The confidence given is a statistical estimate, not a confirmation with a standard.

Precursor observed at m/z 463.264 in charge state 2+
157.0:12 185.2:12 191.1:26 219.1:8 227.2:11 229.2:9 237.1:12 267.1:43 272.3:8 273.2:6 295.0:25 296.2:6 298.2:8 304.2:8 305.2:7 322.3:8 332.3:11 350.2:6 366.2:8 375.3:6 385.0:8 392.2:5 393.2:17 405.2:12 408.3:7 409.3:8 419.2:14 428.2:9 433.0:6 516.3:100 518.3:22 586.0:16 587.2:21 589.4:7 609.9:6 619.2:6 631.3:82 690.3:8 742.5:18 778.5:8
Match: FFLINSGK
Probability correct: 0.99
Could also be: none
Molecular formula: C45H68N10O11; Explained intensity: 28%; Backbone bonds with an ion: 4 of 7; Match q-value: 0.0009; Protein's organism: Leishmania donovani; Measured neutral mass: 924.513 Da; Residues the ladder does not order: N5-K8
Peak assignments: a2 at 267.1 | y4 at 405.2 | b3 at 408.3 | y5 at 518.3 | y6 at 631.3 | y7 at 778.5

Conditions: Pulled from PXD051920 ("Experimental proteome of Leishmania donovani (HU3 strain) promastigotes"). Species sampled: Leishmania donovani. Sample details: strain: HU3; material: promastigote cells; time: mid-logarithmic growth phase; medium: RPMI with 10% fetal bovine serum and hemin. Proteolysis: trypsin. The instrument in this experiment was LTQ Orbitrap Velos. Fragment m/z values are accurate only to about 0.5.